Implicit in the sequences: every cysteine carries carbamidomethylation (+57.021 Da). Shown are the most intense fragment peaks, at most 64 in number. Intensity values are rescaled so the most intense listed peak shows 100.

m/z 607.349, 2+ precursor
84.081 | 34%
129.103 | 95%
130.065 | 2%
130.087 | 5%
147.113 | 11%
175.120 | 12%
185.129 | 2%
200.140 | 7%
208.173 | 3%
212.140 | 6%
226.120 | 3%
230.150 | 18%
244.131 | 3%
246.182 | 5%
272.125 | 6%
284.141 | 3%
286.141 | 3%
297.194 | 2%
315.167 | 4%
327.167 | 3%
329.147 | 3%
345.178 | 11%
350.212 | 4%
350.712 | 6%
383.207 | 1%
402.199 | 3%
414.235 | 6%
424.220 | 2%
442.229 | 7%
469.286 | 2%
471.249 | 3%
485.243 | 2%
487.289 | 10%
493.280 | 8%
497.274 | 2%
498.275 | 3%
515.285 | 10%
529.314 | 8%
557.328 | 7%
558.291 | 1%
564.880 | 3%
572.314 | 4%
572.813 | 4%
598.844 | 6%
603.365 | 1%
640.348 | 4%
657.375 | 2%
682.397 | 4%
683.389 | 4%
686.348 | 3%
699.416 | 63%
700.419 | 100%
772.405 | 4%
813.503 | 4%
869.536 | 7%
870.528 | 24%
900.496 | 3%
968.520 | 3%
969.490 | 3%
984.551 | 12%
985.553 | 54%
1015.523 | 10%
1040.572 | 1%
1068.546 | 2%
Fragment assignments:
  175.120 y1
  699.416 y6
  350.212 y6^2
  984.551 y9
  230.150 b2
  345.178 b3
  402.199 b4
  515.285 b5
  682.397 y6-NH3
  212.140 b2-H2O
  327.167 b3-H2O
  497.274 b5-H2O
  487.289 a5
  286.141 int. DGI
  297.194 int. PAK
  414.235 int. KDGI
  84.081 K-NH3 immonium
Potential peptides:
1) TKDGIPAKVER, 0.99
Calculated monoisotopic mass: 1212.6826 Da

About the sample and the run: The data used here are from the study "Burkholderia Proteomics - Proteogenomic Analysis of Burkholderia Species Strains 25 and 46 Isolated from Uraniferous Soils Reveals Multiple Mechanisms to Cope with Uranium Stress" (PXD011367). The biological source of the sample is Burkholderia sp. H5.7(2011). Digestion protease: trypsin. Instrument of acquisition: Q Exactive.